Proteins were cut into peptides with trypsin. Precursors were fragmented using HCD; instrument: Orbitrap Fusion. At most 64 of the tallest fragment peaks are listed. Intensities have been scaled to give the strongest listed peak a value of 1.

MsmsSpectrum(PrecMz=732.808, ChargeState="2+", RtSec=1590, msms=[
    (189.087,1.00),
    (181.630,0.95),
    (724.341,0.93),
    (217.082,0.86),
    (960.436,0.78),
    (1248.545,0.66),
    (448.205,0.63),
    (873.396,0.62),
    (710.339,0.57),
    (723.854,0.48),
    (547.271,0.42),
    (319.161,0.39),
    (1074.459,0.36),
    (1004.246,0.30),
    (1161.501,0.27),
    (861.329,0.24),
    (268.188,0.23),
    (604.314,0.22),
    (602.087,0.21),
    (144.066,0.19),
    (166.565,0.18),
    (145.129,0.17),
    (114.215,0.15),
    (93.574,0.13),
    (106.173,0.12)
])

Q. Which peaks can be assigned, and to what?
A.
y3 +GDK: 319.161
y4 +E: 448.205
y5 +V: 547.271
y6 +Y: 710.339
y7 +Y: 873.396
y8 +S: 960.436
y9 +N: 1074.459
y10 +S: 1161.501
y11 +S: 1248.545
b2 +SE: 217.082
a2: 189.087

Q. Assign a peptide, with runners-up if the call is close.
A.
* SESSNSYYVEGDK 99%